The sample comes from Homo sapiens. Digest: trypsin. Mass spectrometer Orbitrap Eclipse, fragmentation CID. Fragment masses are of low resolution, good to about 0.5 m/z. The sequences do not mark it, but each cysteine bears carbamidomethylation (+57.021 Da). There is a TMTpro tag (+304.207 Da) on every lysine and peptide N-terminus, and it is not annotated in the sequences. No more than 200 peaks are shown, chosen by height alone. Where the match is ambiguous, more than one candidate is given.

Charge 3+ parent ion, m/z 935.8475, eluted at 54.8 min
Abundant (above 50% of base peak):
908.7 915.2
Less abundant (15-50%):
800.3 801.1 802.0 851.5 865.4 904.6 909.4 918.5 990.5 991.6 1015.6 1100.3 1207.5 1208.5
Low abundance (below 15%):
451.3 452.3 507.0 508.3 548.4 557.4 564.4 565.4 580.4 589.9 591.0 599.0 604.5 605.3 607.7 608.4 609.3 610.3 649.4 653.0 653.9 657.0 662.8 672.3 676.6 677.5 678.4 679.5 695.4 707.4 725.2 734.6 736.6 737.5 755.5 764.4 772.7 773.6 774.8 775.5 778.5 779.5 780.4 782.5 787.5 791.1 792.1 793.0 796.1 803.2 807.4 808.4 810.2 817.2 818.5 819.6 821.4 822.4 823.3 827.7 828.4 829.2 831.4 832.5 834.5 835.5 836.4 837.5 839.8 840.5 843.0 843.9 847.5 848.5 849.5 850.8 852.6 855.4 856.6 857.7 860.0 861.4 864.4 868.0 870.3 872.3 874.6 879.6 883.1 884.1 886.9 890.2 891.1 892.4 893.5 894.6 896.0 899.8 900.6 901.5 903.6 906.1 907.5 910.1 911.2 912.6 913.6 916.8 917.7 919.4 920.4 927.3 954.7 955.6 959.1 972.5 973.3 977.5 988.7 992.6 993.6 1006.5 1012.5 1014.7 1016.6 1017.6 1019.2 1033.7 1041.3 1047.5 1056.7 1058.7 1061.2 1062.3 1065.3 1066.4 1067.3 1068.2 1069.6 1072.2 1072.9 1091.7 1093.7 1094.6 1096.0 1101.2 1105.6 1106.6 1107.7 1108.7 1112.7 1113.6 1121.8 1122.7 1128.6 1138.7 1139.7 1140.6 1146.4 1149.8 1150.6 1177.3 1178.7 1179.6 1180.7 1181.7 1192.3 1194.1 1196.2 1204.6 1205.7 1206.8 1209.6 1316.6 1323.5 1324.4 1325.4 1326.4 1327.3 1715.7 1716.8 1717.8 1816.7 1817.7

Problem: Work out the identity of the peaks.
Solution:
451.3	y1 +K
564.4	y2 +L
677.5	y3 +I
778.5	y4 +T
990.5	y6 +PD
1105.6	y7 +D
1204.6	y8 +V
800.3	y12^2+
900.6	y14^2+ +SN
1006.5	b7
1207.5	b9 +SN
604.5	b9^2+
850.8	b14^2+
908.7	b15^2+ +D
1014.7	b17^2+ +PD
1121.8	b19^2+ +TI
791.1	y12-H2O^2+
452.3	y1 13C
991.6	y6 13C
1205.7	y8 13C

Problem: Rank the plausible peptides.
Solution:
- RVNSASSSNPPAEVDPDTILK, probability 99%

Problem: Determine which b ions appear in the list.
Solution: b7, b9, b14, b15, b17 and b19.

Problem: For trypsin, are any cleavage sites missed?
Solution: Missed cleavage count: 1; located after R1.

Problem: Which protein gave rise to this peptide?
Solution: Polymerase delta-interacting protein 3 (POLDIP3, Q9BY77), residues 380 to 400.